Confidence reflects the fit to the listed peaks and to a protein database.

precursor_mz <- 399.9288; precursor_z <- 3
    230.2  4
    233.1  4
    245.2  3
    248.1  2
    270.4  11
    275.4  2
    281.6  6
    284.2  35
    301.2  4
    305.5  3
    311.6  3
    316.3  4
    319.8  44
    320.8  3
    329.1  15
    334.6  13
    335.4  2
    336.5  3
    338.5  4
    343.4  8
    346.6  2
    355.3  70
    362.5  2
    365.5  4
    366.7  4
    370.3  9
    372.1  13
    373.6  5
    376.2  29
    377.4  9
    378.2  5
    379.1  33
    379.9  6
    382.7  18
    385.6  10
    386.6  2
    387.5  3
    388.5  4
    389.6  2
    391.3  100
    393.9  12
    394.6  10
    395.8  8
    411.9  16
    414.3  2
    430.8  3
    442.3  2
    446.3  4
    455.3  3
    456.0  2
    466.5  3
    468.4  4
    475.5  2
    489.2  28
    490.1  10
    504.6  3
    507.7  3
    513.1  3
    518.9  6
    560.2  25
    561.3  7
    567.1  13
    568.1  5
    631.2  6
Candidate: [+229.1629]-LSHAALK[+229.1629]
Posterior probability: 85%
Mods: a TMT 6/10/11-plex tag on the N-terminus and a TMT 6/10/11-plex tag on K7
Chemical formula: C49[13C]8H98N12[15N]2O13
Monoisotopic mass: 1196.7647 Da
Mass error: -0.1 ppm
Explained intensity: 44%
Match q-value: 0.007
Protein: Phosphatase and actin regulator 4 (Phactr4, Q501J7)
Protein's organism: Mus musculus
Stretches of unproven order: L1-H3
Peak assignments:
    230.2  4 n/a
    233.1  4 n/a
    245.2  3 n/a
    248.1  2 n/a
    270.4  11 n/a
    275.4  2 n/a
    281.6  6 n/a
    284.2  35 b3++
    301.2  4 n/a
    305.5  3 n/a
    311.6  3 n/a
    316.3  4 n/a
    319.8  44 b4++
    320.8  3 n/a
    329.1  15 n/a
    334.6  13 n/a
    335.4  2 n/a
    336.5  3 n/a
    338.5  4 n/a
    343.4  8 n/a
    346.6  2 n/a
    355.3  70 b5++
    362.5  2 n/a
    365.5  4 n/a
    366.7  4 n/a
    370.3  9 n/a
    372.1  13 n/a
    373.6  5 n/a
    376.2  29 y1
    377.4  9 y1 iso1
    378.2  5 n/a
    379.1  33 n/a
    379.9  6 n/a
    382.7  18 n/a
    385.6  10 n/a
    386.6  2 n/a
    387.5  3 n/a
    388.5  4 n/a
    389.6  2 n/a
    391.3  100 n/a
    393.9  12 prec-H2O+++
    394.6  10 n/a
    395.8  8 n/a
    411.9  16 b6++
    414.3  2 n/a
    430.8  3 n/a
    442.3  2 n/a
    446.3  4 n/a
    455.3  3 n/a
    456.0  2 n/a
    466.5  3 n/a
    468.4  4 n/a
    475.5  2 n/a
    489.2  28 y2
    490.1  10 y2 iso1
    504.6  3 n/a
    507.7  3 n/a
    513.1  3 n/a
    518.9  6 n/a
    560.2  25 y3
    561.3  7 y3 iso1
    567.1  13 b3
    568.1  5 b3 iso1
    631.2  6 n/a

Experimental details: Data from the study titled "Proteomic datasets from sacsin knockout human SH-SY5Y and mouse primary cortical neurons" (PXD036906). Derived from Mus musculus. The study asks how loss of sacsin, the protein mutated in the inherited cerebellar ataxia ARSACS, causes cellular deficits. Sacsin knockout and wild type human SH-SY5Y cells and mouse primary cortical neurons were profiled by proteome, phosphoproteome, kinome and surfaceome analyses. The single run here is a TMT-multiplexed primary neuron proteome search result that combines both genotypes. enzyme=trypsin. Tandem mass spectra were obtained by CID. Fragments were measured at unit resolution, so match them within 0.5 m/z.